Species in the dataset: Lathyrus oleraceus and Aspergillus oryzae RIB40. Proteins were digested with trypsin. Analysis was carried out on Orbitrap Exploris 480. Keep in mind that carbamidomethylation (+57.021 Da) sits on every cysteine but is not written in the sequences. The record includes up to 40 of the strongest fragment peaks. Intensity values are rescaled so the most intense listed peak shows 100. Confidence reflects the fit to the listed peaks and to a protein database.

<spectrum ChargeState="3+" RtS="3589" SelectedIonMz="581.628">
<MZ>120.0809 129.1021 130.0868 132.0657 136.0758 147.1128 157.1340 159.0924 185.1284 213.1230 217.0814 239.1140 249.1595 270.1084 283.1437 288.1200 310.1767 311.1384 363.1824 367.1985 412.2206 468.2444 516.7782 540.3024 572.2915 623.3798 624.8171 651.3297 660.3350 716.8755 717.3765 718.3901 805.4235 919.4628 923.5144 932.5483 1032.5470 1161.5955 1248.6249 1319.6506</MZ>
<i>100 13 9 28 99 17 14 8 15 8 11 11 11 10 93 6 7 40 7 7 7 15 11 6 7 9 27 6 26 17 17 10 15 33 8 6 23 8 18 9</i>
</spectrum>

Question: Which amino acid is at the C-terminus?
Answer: Lysine [K].

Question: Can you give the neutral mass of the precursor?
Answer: Evaluating 3 × (m/z − 1.00728) gives 1741.862 Da.

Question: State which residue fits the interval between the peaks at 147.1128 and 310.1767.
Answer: Difference 163.0639, in line with tyrosine (Y) (residue mass 163.0633).

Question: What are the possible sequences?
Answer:
1. FYLASELNSHLTGYK (0.99)

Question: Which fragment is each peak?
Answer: 147.1128 y1 | 310.1767 y2 | 367.1985 y3 | 468.2444 y4 | 718.3901 y6 | 805.4235 y7 | 919.4628 y8 | 1032.5470 y9 | 516.7782 y9^2 | 1161.5955 y10 | 1248.6249 y11 | 624.8171 y11^2 | 1319.6506 y12 | 660.3350 y12^2 | 716.8755 y13^2 | 311.1384 b2 | 129.1021 y1-H2O | 130.0868 y1-NH3 | 572.2915 y10-H2O^2 | 651.3297 y12-H2O^2 | 283.1437 a2 | 157.1340 int(LA-CO) | 185.1284 int(LA) | 217.0814 int(SE) | 270.1084 int(ASE-H2O) | 288.1200 int(ASE) | 120.0809 imm(F) | 136.0758 imm(Y) | 717.3765 y13^2 isotope

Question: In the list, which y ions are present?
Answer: y1, y2, y3, y4, y6, y7, y8, y9, y10, y11, y12 and y13.

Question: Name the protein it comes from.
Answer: DNA, SC005 (AO090005000189, Q2UT26, Aspergillus oryzae), residues 117 to 131.

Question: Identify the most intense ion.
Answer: Ion: imm(F). m/z: 120.0809. Corresponds to the immonium ion of phenylalanine.

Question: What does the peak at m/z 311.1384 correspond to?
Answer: The peak at m/z 311.1384 is assigned to b2, which represents the first 2 residues (FY), charge 1+.